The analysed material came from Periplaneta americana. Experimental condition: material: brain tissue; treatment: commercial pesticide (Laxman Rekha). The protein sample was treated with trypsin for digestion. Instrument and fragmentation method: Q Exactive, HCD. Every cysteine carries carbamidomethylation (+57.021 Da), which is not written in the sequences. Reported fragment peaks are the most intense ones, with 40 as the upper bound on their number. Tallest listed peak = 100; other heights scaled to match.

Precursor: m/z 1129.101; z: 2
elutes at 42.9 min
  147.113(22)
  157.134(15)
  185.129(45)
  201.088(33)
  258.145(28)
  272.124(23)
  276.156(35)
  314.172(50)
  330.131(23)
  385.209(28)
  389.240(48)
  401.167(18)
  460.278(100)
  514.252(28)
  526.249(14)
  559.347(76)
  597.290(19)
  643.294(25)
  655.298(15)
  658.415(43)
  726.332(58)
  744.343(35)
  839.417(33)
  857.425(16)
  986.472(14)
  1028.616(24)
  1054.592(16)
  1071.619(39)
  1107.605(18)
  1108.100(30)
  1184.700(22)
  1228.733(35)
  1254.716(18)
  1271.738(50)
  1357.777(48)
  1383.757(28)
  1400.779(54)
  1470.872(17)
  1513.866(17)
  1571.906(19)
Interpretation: LAEAEETIESLNQK[+43.0058]VVALEK (90%)
Source protein: Myosin heavy chain, muscle (ANN_16030, A0ABQ8SHU0)
Observed mass: 2256.187 Da
Assignments: 460.28 (y(4)), 559.35 (y(5)), 726.33 (b(7)-18), 1400.78 (y(12)), 314.17 (b(3)), 1271.74 (y(11)), 389.24 (y(3)), 185.13 (b(2)), 658.42 (y(6)), 1071.62 (y(9)), 744.34 (b(7)), 276.16 (y(2)), 839.42 (b(8)-18), 201.09 (int(AE)), 385.21 (b(4)), 514.25 (b(5)), 1383.76 (y(12)-17), 258.15 (y(2)-18), 643.29 (b(6)), 272.12 (int(AEA)), 330.13 (int(EAE)), 1184.70 (y(10)), 147.11 (y(1)), 401.17 (int(AEAE)), 1254.72 (y(11)-17), 1513.87 (y(13)), 857.43 (b(8)), 1054.59 (y(9)-17), 157.13 (a(2)), 986.47 (b(9))